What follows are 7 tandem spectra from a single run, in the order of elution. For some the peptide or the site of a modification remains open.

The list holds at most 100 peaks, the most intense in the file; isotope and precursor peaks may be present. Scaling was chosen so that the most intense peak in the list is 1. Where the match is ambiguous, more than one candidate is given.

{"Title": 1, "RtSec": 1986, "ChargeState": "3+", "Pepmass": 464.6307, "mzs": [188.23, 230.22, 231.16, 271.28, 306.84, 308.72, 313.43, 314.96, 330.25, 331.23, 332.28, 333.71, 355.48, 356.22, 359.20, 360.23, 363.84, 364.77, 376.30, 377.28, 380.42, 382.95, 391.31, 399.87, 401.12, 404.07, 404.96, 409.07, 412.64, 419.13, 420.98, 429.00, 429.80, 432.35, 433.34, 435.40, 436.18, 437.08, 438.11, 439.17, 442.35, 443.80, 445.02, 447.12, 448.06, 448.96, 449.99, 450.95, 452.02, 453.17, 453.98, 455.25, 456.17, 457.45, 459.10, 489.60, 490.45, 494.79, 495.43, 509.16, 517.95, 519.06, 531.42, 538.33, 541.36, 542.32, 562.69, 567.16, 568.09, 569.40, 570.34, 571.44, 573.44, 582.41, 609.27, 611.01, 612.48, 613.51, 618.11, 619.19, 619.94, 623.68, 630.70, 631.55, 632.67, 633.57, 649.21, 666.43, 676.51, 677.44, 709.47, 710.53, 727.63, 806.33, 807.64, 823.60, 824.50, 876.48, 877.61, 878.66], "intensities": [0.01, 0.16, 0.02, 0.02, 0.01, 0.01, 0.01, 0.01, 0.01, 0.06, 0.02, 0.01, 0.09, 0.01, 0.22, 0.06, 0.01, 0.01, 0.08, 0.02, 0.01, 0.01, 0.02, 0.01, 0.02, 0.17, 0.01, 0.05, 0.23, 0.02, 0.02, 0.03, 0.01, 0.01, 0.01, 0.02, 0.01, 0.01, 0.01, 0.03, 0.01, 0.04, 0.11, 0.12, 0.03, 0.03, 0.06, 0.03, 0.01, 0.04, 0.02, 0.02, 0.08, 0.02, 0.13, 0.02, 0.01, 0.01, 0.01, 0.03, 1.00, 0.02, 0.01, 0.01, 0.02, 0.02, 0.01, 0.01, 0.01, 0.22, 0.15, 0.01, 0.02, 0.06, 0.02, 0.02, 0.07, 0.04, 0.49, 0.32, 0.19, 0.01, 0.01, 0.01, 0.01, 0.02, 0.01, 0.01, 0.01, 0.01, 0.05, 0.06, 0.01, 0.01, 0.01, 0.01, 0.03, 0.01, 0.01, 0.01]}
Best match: (tmt)-EPLPPPRK(tmt)
Est. probability: 60%
Assignments: 331.23 (a_1+), 359.20 (b_1+), 360.23 (b_1+ isotope), 376.30 (y_1+), 377.28 (y_1+ isotope), 412.64 (y_5++), 456.17 (b_2+), 569.40 (b_3+), 612.48 (y_3-NH3+)

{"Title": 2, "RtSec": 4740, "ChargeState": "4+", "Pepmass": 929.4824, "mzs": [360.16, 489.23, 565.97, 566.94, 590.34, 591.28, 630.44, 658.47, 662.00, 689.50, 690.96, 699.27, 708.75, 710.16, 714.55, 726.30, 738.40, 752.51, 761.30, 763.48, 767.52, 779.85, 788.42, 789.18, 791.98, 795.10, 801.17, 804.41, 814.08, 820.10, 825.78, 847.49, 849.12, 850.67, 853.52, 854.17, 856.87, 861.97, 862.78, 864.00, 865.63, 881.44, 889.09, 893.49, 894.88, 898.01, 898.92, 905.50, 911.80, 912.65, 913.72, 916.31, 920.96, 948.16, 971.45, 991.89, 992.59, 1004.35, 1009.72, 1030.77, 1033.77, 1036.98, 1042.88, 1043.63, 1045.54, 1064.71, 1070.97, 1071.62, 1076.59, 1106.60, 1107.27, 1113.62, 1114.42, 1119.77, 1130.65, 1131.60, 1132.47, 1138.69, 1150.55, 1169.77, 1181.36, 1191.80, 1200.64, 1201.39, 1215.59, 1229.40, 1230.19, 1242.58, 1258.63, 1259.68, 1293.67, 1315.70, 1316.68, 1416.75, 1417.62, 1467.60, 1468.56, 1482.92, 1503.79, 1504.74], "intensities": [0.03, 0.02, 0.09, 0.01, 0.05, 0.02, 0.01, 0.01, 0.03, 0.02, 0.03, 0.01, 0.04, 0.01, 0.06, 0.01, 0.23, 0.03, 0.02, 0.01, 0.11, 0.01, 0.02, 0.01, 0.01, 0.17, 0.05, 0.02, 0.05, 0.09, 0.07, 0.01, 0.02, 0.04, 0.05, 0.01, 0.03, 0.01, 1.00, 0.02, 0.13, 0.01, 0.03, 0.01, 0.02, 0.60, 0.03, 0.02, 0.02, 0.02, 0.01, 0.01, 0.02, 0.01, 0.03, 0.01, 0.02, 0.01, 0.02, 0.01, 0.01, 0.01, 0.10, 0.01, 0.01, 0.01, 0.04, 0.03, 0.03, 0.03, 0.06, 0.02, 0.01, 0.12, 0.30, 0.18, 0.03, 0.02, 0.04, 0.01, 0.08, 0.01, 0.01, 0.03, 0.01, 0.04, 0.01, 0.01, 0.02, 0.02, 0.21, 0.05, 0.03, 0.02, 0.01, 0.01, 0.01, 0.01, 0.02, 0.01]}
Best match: (ac)-AGLLAPPYGVM(ox)ETGSNNDRIPDK(tmt)ENVPSEK(tmt)
Est. probability: 50%
Assignments: 738.40 (y_15+++), 767.52 (y_16+++), 801.17 (y_10++), 820.10 (y_18+++), 856.87 (b_17-H2O++), 862.78 (y_19+++), 1106.60 (b_21++), 1150.55 (y_16++), 1201.39 (y_29+++), 1503.79 (y_9+), 1504.74 (y_9+ isotope)

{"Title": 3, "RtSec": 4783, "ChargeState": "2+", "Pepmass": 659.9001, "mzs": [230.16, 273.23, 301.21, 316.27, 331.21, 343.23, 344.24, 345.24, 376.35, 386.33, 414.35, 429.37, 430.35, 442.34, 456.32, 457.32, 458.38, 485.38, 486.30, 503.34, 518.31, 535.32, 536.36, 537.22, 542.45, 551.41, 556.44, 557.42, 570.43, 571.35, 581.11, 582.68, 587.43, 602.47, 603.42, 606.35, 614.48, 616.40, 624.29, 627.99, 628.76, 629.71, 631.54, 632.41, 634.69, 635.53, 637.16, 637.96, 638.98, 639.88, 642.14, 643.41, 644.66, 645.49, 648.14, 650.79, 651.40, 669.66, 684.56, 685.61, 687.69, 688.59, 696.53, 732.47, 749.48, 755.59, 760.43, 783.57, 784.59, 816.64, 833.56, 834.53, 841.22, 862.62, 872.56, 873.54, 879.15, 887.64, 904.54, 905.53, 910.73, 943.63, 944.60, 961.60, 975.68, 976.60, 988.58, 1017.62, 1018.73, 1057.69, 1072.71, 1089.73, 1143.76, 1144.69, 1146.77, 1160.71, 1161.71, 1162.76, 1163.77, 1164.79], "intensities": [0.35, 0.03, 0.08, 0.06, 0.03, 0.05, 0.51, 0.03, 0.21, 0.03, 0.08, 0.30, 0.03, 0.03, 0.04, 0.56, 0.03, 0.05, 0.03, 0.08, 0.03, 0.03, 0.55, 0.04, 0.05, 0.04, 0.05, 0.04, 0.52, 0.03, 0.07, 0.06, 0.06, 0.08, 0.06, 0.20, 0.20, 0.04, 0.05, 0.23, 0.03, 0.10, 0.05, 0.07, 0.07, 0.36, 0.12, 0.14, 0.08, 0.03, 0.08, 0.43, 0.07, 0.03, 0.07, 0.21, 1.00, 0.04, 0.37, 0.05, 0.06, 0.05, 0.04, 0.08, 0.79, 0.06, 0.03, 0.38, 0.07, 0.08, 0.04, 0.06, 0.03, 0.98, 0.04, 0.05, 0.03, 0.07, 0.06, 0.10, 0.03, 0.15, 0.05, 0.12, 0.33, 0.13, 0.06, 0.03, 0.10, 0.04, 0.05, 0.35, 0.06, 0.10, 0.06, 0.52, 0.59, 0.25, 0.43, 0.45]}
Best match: (tmt)-NILNVC(cam)K(tmt)
Est. probability: 85%
Other contenders: (tmt)-NLLNVC(cam)K(tmt), 10%
Leucine and isoleucine cannot be told apart here.
Elemental formula: C52[13C]8H105N13[15N]2O15S
Cleavages seen: 6 of 6
Assignments (best match): 316.27 (a_1+), 344.24 (b_1+), 376.35 (y_1+), 429.37 (a_2+), 457.32 (b_2+), 458.38 (b_2+ isotope), 536.36 (y_2+), 537.22 (y_2+ isotope), 542.45 (a_3+), 570.43 (b_3+), 571.35 (b_3+ isotope), 635.53 (y_3+), 650.79 (p-H2O++), 684.56 (b_4+), 685.61 (b_4+ isotope), 732.47 (y_4-NH3+), 749.48 (y_4+), 755.59 (a_5+), 783.57 (b_5+), 784.59 (b_5+ isotope), 862.62 (y_5+), 943.63 (b_6+), 944.60 (b_6+ isotope), 975.68 (y_6+), 976.60 (y_6+ isotope)

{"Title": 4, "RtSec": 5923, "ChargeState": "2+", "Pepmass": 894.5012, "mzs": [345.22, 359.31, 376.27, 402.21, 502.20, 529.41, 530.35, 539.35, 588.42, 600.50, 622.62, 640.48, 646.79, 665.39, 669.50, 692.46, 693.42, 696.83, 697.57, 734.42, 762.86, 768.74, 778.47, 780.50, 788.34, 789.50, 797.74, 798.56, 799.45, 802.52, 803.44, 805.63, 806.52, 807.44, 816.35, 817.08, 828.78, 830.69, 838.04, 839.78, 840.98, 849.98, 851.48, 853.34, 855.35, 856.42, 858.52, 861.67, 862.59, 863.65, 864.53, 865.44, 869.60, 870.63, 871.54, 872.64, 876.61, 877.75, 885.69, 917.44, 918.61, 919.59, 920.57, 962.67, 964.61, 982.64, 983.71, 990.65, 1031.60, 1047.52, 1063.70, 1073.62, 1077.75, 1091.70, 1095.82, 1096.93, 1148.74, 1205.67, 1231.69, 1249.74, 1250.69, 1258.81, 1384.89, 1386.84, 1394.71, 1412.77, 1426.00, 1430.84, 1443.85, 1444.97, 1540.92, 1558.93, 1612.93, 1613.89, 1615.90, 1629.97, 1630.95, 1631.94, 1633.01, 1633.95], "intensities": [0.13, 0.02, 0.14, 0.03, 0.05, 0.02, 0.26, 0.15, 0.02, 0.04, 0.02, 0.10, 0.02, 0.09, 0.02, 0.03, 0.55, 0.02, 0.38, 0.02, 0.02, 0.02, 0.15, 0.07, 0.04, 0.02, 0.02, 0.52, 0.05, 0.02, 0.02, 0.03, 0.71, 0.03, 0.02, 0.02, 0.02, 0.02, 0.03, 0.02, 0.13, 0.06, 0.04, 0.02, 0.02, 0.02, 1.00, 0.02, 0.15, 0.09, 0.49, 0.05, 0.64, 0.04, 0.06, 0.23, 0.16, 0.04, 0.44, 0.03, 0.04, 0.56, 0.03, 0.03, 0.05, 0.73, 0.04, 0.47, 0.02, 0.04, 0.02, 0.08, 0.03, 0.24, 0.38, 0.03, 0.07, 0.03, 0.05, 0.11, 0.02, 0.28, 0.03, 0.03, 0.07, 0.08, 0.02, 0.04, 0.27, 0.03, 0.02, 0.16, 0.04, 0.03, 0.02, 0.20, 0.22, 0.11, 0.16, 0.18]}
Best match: not identified

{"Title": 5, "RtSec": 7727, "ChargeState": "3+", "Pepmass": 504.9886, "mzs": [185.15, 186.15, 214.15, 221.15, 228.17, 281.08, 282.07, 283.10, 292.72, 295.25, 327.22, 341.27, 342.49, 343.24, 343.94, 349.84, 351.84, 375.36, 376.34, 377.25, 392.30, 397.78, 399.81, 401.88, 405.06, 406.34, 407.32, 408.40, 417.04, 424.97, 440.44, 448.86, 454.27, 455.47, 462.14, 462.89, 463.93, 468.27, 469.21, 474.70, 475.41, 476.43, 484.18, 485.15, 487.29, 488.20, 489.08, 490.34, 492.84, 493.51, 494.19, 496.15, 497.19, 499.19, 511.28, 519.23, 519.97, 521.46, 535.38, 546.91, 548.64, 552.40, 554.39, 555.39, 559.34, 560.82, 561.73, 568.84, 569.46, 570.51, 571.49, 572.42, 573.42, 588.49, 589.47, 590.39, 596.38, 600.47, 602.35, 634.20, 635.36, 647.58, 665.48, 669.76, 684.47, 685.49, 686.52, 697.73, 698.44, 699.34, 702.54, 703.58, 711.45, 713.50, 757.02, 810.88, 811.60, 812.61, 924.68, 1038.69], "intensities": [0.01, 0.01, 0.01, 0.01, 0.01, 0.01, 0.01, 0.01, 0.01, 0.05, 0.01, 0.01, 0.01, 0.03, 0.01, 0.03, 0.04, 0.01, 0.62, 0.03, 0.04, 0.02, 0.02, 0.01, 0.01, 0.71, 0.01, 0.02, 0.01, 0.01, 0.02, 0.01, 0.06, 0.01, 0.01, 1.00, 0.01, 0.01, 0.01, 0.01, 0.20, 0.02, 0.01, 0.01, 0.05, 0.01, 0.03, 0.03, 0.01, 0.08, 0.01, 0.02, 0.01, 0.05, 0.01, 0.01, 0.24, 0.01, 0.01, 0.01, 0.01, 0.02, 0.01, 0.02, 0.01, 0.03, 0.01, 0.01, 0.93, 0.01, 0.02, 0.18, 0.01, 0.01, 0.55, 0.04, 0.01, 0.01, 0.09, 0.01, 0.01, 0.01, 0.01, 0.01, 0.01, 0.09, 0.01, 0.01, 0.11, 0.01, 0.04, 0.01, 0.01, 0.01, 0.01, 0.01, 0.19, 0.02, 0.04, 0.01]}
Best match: (tmt)-VSAPNLLNVK(tmt)
Est. probability: 95%
Elemental formula: C63[13C]8H123N15[15N]2O18
Cleavages seen: 6 of 9
Assignments: 295.25 (y_3++), 349.84 (b_5++), 351.84 (y_4++), 376.34 (y_1+), 377.25 (y_1+ isotope), 406.34 (b_6++), 462.89 (b_7++), 475.41 (y_2+), 476.43 (y_2+ isotope), 487.29 (b_3+), 488.20 (b_3+ isotope), 499.19 (p-H2O+++), 519.97 (b_8++), 569.46 (b_9++), 572.42 (y_3-NH3+), 573.42 (y_3-NH3+ isotope), 589.47 (y_3+), 590.39 (y_3+ isotope), 685.49 (y_4-NH3+), 686.52 (y_4-NH3+ isotope), 698.44 (b_5+), 699.34 (b_5+ isotope), 702.54 (y_4+), 703.58 (y_4+ isotope), 811.60 (b_6+), 812.61 (b_6+ isotope), 924.68 (b_7+)

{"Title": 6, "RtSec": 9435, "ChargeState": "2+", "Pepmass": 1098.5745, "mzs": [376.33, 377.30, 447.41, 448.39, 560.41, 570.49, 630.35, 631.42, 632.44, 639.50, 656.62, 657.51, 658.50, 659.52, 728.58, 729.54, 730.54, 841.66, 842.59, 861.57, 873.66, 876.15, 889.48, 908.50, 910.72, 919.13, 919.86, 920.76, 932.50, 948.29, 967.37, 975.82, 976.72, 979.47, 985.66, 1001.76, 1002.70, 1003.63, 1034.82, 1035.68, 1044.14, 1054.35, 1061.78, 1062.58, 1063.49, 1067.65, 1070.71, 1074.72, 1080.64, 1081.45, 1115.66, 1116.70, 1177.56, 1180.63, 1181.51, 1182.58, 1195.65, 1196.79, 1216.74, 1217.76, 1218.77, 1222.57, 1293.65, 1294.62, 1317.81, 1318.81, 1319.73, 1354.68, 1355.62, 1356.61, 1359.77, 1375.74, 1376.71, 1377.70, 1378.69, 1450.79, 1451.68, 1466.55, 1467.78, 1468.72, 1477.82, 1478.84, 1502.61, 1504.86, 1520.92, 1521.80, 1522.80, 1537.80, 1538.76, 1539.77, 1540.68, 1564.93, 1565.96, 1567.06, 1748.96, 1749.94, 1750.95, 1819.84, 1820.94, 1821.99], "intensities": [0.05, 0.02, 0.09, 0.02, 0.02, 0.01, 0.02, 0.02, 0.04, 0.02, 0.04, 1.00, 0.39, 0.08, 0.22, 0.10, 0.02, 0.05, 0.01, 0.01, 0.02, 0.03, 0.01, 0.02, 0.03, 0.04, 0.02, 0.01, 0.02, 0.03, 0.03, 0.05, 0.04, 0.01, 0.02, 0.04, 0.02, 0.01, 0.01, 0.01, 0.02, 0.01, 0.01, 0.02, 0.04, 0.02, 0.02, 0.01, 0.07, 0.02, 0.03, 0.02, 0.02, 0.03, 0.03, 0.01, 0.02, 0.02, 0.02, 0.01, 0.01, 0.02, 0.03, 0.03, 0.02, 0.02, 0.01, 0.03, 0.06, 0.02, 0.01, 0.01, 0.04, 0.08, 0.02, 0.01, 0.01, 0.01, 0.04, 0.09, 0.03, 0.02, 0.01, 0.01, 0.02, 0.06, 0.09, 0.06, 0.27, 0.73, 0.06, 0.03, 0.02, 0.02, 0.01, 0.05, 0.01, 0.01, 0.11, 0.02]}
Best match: no peptide assigned

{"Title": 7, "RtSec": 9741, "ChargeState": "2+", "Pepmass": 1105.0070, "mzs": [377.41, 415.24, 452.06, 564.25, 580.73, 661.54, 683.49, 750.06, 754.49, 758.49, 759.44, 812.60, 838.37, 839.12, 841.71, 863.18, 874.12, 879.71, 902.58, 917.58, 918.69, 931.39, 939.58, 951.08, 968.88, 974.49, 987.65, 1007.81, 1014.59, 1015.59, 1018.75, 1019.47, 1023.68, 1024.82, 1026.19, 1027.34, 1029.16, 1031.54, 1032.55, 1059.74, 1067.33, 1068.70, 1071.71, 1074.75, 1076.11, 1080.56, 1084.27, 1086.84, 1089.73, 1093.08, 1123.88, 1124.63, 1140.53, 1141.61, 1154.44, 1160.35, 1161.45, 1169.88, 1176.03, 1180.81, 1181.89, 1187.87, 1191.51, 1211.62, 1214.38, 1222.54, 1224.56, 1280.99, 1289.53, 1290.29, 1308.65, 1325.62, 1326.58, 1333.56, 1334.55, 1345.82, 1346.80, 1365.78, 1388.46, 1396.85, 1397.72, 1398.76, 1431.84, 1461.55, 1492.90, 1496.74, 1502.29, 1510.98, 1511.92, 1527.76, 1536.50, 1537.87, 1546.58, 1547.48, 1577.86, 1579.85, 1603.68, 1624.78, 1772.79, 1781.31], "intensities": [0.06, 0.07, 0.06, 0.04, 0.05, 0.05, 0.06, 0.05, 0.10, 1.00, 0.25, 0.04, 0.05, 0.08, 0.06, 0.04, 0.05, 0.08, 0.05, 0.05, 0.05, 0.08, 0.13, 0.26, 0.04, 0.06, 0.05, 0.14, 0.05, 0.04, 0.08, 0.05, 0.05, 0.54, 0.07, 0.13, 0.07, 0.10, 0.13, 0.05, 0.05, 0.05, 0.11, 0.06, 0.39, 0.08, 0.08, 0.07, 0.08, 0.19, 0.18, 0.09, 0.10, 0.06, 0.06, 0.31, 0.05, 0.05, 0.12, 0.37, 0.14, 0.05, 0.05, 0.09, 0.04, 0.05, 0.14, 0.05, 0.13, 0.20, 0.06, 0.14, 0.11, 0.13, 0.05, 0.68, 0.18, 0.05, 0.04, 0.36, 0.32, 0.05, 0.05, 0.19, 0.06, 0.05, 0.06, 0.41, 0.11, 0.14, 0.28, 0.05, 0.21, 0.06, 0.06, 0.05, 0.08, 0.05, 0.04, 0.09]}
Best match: none found

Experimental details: organism=Homo sapiens. Recorded for this sample: run type: fraction series; strain: Jurkat; material: cells; health: T-cell acute lymphoblastic leukemia cell line; time: 4 hours; tmt channels: vehicle (DMSO) x3, ALV1 1 µM, ALV2 1 µM; fraction: 17. Enzymatic digestion was performed using trypsin. Spectra from Orbitrap Fusion Lumos, fragmentation method CID. Fragments were measured at unit resolution, so match them within 0.5 m/z.